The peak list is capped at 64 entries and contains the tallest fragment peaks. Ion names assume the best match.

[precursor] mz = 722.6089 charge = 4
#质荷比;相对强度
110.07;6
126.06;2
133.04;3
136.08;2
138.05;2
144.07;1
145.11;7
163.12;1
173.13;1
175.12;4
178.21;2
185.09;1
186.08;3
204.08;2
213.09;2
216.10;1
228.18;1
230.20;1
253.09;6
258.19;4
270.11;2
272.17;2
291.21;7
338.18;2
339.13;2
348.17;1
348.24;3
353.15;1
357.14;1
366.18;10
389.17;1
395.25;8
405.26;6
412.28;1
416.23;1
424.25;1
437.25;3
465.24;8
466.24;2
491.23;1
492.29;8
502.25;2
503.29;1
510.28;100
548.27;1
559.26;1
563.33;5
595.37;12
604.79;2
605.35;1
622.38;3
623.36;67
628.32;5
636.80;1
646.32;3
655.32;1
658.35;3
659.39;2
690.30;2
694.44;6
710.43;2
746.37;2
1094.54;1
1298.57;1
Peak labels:
291.21,y1+
348.24,y2+
405.26,y3+
492.29,y4+
563.33,y5+
548.27,y10++
216.10,b2+
353.15,b3+
466.24,b4+
491.23,b9++
1094.54,b10+
604.79,b11++
655.32,b12++
646.32,b12-H2O++
746.37,b14-H2O++
110.07,immonium H
133.04,immonium C(cam)
136.08,immonium Y
145.11,whole tag
Rank 1: TNHIGHTGYLNTVTVSPDGSLC[Carbamidomethyl]ASGGK[iTRAQ4plex]
Est. probability: 99%
Other possibilities: none
Modified residues: carbamidomethylation on C22 and an iTRAQ 4-plex tag on K27
Theoretical neutral mass: 2886.4052 Da
Explained intensity: 18%
Cleavages seen: 13 of 26
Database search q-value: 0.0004
Organism: Mus musculus
Observed mass: 2886.406 Da
Order not fixed by the main ion series: T1-N2, G5-Y9, V13-P17, D18-C22

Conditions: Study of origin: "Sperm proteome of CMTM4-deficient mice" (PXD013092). Organism(s): Mus musculus. Experimental condition: material: sperm; itraq mix: Cmtm4 knockout and wild type. The protein sample was treated with trypsin for digestion. What were the spectra measured on? Q Exactive.